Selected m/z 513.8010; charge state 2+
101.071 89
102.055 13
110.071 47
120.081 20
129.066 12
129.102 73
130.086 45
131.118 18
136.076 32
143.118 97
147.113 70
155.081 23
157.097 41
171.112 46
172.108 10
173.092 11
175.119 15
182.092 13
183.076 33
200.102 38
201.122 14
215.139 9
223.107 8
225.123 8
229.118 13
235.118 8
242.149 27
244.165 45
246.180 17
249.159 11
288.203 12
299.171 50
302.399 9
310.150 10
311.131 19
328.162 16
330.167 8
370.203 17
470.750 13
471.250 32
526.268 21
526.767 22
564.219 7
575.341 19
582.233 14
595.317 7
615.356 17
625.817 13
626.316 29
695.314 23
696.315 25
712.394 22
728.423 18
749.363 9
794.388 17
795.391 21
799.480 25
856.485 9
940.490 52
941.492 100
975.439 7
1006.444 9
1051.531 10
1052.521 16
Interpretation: GLQANVSIPK [99%]
Elemental formula: C45H79N13O14
Monoisotopic mass: 1025.5869 Da
Precursor mass error: +0.5 ppm
Matched intensity: 35%
Backbone bonds with an ion: 5 of 9
Precursor neutral mass: 1025.587 Da
Residues the ladder does not order: G1-L2, N5-I8
Matched peaks: 101.071 (Q immonium); 129.102 (y1-H2O); 130.086 (y1-NH3); 143.118 (a2); 147.113 (y1); 171.112 (b2); 244.165 (y2); 299.171 (b3); 370.203 (b4); 728.423 (y7); 856.485 (y8)

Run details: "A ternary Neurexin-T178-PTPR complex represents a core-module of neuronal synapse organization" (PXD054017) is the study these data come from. The study covers Mus musculus and Rattus norvegicus. Sample details: material: brain membrane fraction; treatment: none (input membranes); method: Q Exactive HF-X, HCD top25. enzyme=trypsin. MS/MS fragmentation: HCD.